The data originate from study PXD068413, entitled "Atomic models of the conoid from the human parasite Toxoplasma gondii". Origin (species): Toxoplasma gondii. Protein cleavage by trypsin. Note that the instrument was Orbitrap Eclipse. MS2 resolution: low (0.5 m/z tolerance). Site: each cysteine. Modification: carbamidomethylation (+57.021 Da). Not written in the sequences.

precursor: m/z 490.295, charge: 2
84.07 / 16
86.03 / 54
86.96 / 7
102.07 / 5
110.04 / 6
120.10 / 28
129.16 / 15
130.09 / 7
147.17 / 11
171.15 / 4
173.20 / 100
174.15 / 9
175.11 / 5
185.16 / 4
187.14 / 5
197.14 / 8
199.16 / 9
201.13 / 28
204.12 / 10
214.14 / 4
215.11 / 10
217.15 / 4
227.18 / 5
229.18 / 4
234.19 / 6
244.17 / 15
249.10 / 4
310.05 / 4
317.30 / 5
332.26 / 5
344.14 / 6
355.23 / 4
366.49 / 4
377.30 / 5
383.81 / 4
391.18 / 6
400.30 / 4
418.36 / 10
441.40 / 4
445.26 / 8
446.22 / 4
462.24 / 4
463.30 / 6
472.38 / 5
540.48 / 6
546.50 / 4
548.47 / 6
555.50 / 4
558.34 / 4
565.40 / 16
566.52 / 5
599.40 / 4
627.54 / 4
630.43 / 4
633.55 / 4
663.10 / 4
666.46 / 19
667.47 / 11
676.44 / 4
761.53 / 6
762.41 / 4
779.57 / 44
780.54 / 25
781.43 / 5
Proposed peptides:
1. SILTFTLGK	99%
Mods: none
Elemental formula: C46H78N10O13
Share of listed intensity explained: 61%
Backbone bonds with an ion: 7 of 8
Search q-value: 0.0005
Protein match: Uncharacterized protein (TGME49_240510, S8GFU2)
Position in protein: 683-691
Precursor neutral mass: 978.575 Da
Residues the ladder does not order: S1-I2
Labelled peaks: 173.20: a2 | 86.03: Imm-L/I | 779.57: y7 | 120.10: Imm-F | 201.13: b2 | 780.54: y7 M+1 | 666.46: y6 | 565.40: y5 | 129.16: y1-H2O | 147.17: y1 | 667.47: y6 M+1 | 418.36: y4 | 204.12: y2 | 761.53: y7-H2O | 317.30: y3 | 566.52: y5 M+1 | 187.14: y2-NH3 | 400.30: y4-H2O